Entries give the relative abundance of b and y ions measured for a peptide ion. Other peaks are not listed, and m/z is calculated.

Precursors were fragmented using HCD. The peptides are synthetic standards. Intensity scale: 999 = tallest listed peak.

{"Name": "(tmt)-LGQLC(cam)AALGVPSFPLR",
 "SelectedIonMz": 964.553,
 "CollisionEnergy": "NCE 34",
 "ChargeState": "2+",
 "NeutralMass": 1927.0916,
 "mz": [175.119,288.203,343.254,385.256,400.276,436.753,528.334,532.324,619.356,641.418,716.409,801.449,815.477,872.486,943.523,985.583,1056.607,1113.629,1127.657,1212.697,1287.688,1396.782,1400.772,1528.830,1543.850,1585.852],
 "RelativeIntensity": [509,20,939,420,360,80,789,120,40,410,999,250,80,519,400,180,370,270,150,420,180,10,80,10,10,70],
 "label": ["y1","y2","b1","y3","b2","y8^2+","b3","y4","y5","b4","y6","b5","y7","b6","b7","y9","b8","b9","y11","b10","y12","b12","y13","y14","b13","y15"]}

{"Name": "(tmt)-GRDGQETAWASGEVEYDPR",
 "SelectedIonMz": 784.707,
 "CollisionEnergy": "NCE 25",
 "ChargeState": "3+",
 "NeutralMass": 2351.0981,
 "mz": [175.119,272.172,615.807,651.325,787.873,837.408,901.929,1040.974],
 "RelativeIntensity": [15,641,15,30,30,15,30,999],
 "label": ["y1","y2","b9^2+","b10^2+","b13^2+","b14^2+","b15^2+","b17^2+"]}

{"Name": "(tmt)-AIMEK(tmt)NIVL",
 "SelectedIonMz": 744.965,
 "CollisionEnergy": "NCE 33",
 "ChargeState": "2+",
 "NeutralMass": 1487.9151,
 "mz": [301.207,414.291,516.320,573.341,629.883,674.374,679.418,815.555,1075.638,1188.722],
 "RelativeIntensity": [158,105,105,368,894,53,999,53,105,53],
 "label": ["b1","b2","b5^2+","b6^2+","b7^2+","b4","b8^2+","y5","y7","y8"]}

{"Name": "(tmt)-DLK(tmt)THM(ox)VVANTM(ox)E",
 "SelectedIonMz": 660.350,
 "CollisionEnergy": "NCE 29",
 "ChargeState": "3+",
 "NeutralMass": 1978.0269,
 "mz": [148.060,295.096,345.197,396.144,408.273,458.281,458.797,510.186,527.326,581.224,600.844,650.378,680.292,699.913,735.431,792.453,815.539,842.976],
 "RelativeIntensity": [279,999,180,459,82,115,98,98,753,65,770,852,16,999,672,802,16,197],
 "label": ["y1","y2","b1","y3","b3^2+","b2","b4^2+","y4","b5^2+","y5","b6^2+","b7^2+","y6","b8^2+","b9^2+","b10^2+","b3","b11^2+"]}

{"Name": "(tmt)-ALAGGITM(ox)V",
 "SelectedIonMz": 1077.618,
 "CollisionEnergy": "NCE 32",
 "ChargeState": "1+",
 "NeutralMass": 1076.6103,
 "mz": [265.122,301.207,366.169,414.291,485.328,542.350,593.296,599.371,664.333,712.456,777.417,813.503,960.539],
 "RelativeIntensity": [80,649,140,959,889,400,10,999,20,819,20,460,60],
 "label": ["y2","b1","y3","b2","b3","b4","y6","b5","y7","b6","y8","b7","b8"]}

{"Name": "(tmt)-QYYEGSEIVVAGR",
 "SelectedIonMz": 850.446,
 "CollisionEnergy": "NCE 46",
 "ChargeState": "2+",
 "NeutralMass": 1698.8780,
 "mz": [175.119,232.140,303.178,358.229,402.246,501.314,521.292,614.398,684.355,813.398,870.419,887.495,957.452,1016.537,1086.494,1199.578,1342.664],
 "RelativeIntensity": [629,120,180,999,150,90,500,130,250,210,200,100,240,30,270,30,30],
 "label": ["y1","y2","y3","b1","y4","y5","b2","y6","b3","b4","b5","y9","b6","y10","b7","b8","y12"]}

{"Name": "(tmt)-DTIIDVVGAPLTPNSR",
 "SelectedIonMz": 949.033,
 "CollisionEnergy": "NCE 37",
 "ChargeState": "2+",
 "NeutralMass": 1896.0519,
 "mz": [175.119,262.151,345.197,428.238,446.245,473.247,559.329,574.294,672.413,687.378,784.431,787.440,855.468,886.508,912.490,985.577,1011.558,1042.598,1110.627,1113.635,1225.654,1323.772,1338.738,1424.820,1451.822,1552.869],
 "RelativeIntensity": [120,40,370,40,490,230,500,70,230,20,320,999,90,340,350,170,260,180,470,200,260,10,220,10,70,110],
 "label": ["y1","y2","b1","y8^2+","b2","y4","b3","y5","b4","y6","y7","b5","y8","b6","y9","b7","y10","b8","y11","b9","y12","b11","y13","b12","y14","y15"]}

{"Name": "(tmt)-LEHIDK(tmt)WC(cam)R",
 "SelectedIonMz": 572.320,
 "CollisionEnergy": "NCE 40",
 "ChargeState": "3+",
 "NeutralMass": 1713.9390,
 "mz": [175.119,305.182,335.150,343.254,361.724,419.237,439.747,472.297,497.261,521.229,553.803,597.866,609.356,622.332,686.853,690.906,770.921,837.467,878.487,993.514,1106.598,1243.657],
 "RelativeIntensity": [769,240,130,400,30,220,819,999,90,120,110,160,659,330,190,40,220,519,180,140,130,50],
 "label": ["y1","b3^2+","y2","b1","b4^2+","b5^2+","y4^2+","b2","y5^2+","y3","y6^2+","b6^2+","b3","y7^2+","y8^2+","b7^2+","b8^2+","b5","y4","y5","y6","y7"]}

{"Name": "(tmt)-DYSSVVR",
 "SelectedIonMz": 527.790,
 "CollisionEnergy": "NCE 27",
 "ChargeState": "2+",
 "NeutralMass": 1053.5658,
 "mz": [175.119,274.187,345.197,373.256,460.288,508.260,547.320,595.292,682.325,710.383,781.393,880.461],
 "RelativeIntensity": [999,30,320,20,20,60,60,40,170,210,360,300],
 "label": ["y1","y2","b1","y3","y4","b2","y5","b3","b4","y6","b5","b6"]}

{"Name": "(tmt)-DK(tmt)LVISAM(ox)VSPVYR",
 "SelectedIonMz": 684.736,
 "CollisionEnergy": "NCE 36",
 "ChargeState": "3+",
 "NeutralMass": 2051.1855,
 "mz": [175.119,338.182,345.197,351.731,408.273,457.807,514.349,534.303,557.865,593.384,621.336,666.902,702.455,716.436,720.404,759.952,815.539,854.505,867.439,914.608,938.476,1025.508,1027.692,1114.724,1138.593],
 "RelativeIntensity": [263,26,131,158,500,999,526,210,421,368,210,158,53,53,210,79,79,26,53,105,26,105,53,26,53],
 "label": ["y1","y2","b1","b2^2+","b3^2+","b4^2+","b5^2+","y4","b6^2+","b7^2+","y5","b8^2+","b2","b9^2+","y6","b10^2+","b3","y13^2+","y7","b4","y8","y9","b5","b6","y10"]}

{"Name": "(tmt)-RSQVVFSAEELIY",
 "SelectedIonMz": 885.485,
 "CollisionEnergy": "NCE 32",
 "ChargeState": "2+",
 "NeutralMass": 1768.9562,
 "mz": [182.081,295.165,473.787,517.303,552.822,617.343,681.864,700.430,738.406,794.948,799.499,946.567,1104.636,1233.679,1362.721,1475.806],
 "RelativeIntensity": [20,40,20,30,30,170,999,10,609,150,30,10,10,20,60,30],
 "label": ["y1","y2","b6^2+","b7^2+","b8^2+","b9^2+","b10^2+","b4","b11^2+","b12^2+","b5","b6","b8","b9","b10","b11"]}

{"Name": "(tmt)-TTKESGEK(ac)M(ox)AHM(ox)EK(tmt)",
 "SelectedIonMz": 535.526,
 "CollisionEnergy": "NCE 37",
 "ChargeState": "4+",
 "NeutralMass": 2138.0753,
 "mz": [280.684,345.205,376.276,393.202,395.210,430.729,484.234,504.246,505.318,560.361,640.324,652.354,653.820,682.331,689.403,725.847,776.435,789.413,790.368,860.450],
 "RelativeIntensity": [80,190,430,70,360,230,90,290,549,799,240,490,300,999,280,639,100,260,220,140],
 "label": ["b3^2+","b4^2+","y1","y7^3+","y4^2+","y5^2+","y10^3+","y6^2+","y2","b3","b9^2+","y3","y8^2+","y9^2+","b4","y10^2+","b5","y4","y11^2+","y5"]}

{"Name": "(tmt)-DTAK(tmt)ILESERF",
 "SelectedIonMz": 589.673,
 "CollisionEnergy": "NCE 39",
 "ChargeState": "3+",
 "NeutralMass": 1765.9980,
 "mz": [166.086,226.119,322.187,345.197,437.774,446.245,451.230,494.316,517.282,538.262,550.858,615.379,625.869,658.895,661.388,667.305,711.911,723.416,780.389,893.473],
 "RelativeIntensity": [230,60,589,719,999,210,70,949,180,509,629,829,80,300,100,120,340,450,190,120],
 "label": ["y1","y3^2+","y2","b1","b4^2+","b2","y3","b5^2+","b3","y4","b6^2+","b7^2+","y8^2+","b8^2+","y9^2+","y5","y10^2+","b9^2+","y6","y7"]}